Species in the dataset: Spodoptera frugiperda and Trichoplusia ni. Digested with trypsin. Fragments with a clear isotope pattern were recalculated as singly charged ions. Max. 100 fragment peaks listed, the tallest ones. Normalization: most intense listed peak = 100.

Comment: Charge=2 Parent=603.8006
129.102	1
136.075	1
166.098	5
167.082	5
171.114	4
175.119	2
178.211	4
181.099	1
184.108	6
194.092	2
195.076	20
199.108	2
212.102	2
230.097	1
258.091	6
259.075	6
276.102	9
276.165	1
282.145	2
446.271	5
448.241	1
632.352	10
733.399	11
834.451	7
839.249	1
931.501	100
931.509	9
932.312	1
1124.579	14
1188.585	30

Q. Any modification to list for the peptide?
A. Yes. Mods: oxidation on M2.

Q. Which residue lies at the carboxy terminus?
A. It is arginine (R).

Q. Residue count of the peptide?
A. 10 residues.

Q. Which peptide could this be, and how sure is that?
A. QM[+15.9949]PTTWAVTR
P(correct): 0.99

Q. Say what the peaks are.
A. 171.114 int AV, 175.119 y1, 181.099 int PT-H2O, 199.108 int PT, 212.102 b2-CH4SO, 258.091 b2-H2O, 259.075 b2-NH3, 276.102 b2, 276.165 y2, 446.271 y4, 632.352 y5, 733.399 y6, 834.451 y7, 931.501 y8